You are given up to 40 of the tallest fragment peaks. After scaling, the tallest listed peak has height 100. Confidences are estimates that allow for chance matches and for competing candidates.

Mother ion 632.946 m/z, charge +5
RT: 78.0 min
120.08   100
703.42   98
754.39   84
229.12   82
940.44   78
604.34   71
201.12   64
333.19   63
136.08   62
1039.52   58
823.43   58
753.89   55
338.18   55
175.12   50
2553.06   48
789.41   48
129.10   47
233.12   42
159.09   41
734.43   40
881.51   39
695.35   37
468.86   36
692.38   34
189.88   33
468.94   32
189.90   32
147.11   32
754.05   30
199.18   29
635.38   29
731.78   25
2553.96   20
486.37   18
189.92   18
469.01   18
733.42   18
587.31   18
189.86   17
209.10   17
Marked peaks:
120.08	immonium F
129.10	y1-H2O
147.11	y1
159.09	immonium W
209.10	b2
333.19	y2
587.31	b11++
604.34	y5
695.35	b13-H2O++
703.42	y6
753.89	b14++
754.05	b22+++
754.39	b14++ iso1
789.41	b15++
First choice: HANTLITAVHDSFVAVGKDAPDVVVSAIWK - 90%
Formula: C144H226N38O42; Theoretical neutral mass: 3159.6717 Da; Intensity explained: 42%; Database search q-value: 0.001; Precursor neutral mass: 3159.694 Da; Residues whose order the peaks leave open: H1-A2, N3-D11, S12-V14, V16-D22, S26-I28

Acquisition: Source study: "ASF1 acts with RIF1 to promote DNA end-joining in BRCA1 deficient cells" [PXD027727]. This sample is of Homo sapiens origin. Sample conditions: strain: HEK293T; material: cells; genotype: SFB tag knock-in at endogenous RIF1 N-terminus; treatment: bait: SFB-RIF1; extract: soluble fraction, tandem affinity purification. The protease here was trypsin. The fragmentation method was HCD, and the measurements were made on Q Exactive HF.